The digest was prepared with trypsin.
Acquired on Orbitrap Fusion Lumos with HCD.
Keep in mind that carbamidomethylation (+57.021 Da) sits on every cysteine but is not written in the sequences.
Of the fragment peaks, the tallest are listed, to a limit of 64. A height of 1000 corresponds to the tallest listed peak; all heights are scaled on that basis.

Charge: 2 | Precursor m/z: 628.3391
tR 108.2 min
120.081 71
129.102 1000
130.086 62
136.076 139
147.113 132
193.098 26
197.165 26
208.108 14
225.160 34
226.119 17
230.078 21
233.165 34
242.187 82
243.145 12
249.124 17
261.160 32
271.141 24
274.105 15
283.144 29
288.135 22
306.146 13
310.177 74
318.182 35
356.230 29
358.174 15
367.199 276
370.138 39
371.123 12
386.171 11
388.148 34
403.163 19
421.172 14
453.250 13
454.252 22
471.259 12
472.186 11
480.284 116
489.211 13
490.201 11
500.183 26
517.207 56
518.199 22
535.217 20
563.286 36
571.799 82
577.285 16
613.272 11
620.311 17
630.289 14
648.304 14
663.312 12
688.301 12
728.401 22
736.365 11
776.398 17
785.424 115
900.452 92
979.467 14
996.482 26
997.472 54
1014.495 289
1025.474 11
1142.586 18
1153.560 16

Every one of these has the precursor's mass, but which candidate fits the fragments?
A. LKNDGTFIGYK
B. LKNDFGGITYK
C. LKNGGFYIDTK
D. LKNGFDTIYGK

Option A, LKNDGTFIGYK. Matched b and y ions by option: 14 for A, 10 for B, 7 for C and 10 for D.

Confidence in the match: near certain
Matched peaks: imm. F 120.081, y1-H2O 129.102, y1-NH3 130.086, imm. Y 136.076, y1 147.113, b2-NH3 225.160, internal-ND 230.078, internal-FI-CO 233.165, b2 242.187, internal-KN 243.145, internal-TF 249.124, internal-FI 261.160, internal-DGT 274.105, internal-GTF-H2O 288.135, internal-GTF 306.146, y2 310.177, internal-FIG 318.182, b3 356.230, internal-KND 358.174, y3 367.199, internal-NDGT 388.148, internal-DGTF 421.172, b4-H2O 453.250, b4 471.259, y4 480.284, y10-NH3²⁺ 563.286, y10²⁺ 571.799, y6 728.401, b7 776.398, y7 785.424, y8 900.452, y9-H2O 996.482, y9-NH3 997.472, y9 1014.495, y10 1142.586